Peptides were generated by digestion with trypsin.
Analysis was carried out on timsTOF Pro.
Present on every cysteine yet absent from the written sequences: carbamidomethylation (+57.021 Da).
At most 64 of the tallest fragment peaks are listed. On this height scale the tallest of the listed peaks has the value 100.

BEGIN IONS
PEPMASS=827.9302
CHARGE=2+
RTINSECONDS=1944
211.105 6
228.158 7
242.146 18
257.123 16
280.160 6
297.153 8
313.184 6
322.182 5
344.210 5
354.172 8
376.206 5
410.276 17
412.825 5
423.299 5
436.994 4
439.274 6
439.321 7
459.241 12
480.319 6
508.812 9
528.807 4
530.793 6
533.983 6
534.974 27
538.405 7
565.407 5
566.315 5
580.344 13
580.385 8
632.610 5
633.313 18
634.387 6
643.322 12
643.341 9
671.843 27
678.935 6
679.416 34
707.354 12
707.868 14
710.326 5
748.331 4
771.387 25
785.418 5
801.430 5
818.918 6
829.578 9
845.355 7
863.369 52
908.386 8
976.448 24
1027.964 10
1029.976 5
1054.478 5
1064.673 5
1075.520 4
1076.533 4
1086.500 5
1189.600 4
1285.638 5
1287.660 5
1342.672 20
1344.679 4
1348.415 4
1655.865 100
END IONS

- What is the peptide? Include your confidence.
  IGAAGPIVIDN(+0.98)SSHFR
Confidence in the match: high, 99%

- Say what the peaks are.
  322.182 [y2 +FR]; 459.241 [y3 +H]; 633.313 [y5 +SS]; 748.331 [y6 +N(+0.98)]; 863.369 [y7 +D]; 976.448 [y8 +I]; 1075.520 [y9 +V]; 1285.638 [y11 +PI]; 643.322 [y11++]; 1342.672 [y12 +G]; 671.843 [y12++]; 707.354 [y13++ +A]; 771.387 [y15++ +GA]; 242.146 [b3 +IGA]; 313.184 [b4 +A]; 580.344 [b7 +GPI]; 679.416 [b8 +V]; 845.355 [y7-H2O]; 818.918 [precursor-H2O++]; 257.123 [internal GAAG]; 297.153 [internal AAGP]; 1076.533 [y9 isotope]

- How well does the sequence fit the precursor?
  The calculated m/z is 827.9310, so the error is -1.0 ppm.

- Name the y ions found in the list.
  y2, y3, y5, y6, y7, y8, y9, y11, y12, y13 and y15.